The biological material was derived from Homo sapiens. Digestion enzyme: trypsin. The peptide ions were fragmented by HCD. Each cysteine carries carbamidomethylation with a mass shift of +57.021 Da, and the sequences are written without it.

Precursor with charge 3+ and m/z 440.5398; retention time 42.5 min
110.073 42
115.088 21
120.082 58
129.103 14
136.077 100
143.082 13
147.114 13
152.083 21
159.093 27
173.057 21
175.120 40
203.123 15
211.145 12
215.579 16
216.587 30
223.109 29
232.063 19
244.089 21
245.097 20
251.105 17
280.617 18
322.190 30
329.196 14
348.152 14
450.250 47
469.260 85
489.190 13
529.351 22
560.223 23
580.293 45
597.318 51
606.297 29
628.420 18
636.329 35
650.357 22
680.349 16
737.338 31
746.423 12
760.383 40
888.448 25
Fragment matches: 175.120: y1, 322.190: y2, 469.260: y3, 597.318: y4, 760.383: y5, 888.448: y7, 216.587: b3++, 489.190: b4, 245.097: b4++, 560.223: b5, 280.617: b5++, 580.293: y4-NH3, 110.073: Imm-H, 120.082: Imm-F, 136.077: Imm-Y
Candidate sequences:
1. (+43.01)-HNHGAYQFFR (90%)
Mods: carbamylation on the N-terminus
Formula: C60H78N20O15
Neutral mass: 1318.598 Da
Order not fixed by the main ion series: H1-H3